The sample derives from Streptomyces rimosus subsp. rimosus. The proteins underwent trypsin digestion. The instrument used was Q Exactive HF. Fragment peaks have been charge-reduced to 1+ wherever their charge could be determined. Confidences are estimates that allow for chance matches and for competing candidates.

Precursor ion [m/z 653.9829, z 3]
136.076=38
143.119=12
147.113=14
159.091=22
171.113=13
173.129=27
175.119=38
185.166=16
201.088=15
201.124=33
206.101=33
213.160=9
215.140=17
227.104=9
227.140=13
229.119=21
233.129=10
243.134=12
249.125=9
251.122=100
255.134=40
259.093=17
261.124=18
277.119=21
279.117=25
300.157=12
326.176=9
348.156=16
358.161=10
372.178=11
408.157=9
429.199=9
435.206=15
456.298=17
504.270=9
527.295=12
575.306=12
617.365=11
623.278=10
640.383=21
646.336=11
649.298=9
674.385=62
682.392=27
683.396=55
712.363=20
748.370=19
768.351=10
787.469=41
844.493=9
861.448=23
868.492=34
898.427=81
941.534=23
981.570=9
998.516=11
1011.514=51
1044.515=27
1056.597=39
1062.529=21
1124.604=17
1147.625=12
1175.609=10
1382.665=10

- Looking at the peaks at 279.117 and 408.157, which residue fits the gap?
  The peaks are 129.040 apart, matching glutamate (E) with residue mass 129.043.

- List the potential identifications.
  MFEAVEELIGEHADLEK - 99%

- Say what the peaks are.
  y1 147.113, y4 504.270, y5 575.306, y6 712.363, y8 898.427, y9 1011.514, y10 1124.604, y12 1382.665, b2 279.117, b3 408.157, b9 1062.529, b9-H2O 1044.515, a2 251.122, internal-EAV 300.157, internal-FEA 348.156, internal-VEE 358.161, internal-EEL 372.178, internal-EAVE 429.199

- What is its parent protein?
  Peptide chain release factor 1 (prfA, A0ABY3YZS3), residues 1 to 17.

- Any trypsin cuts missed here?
  Zero.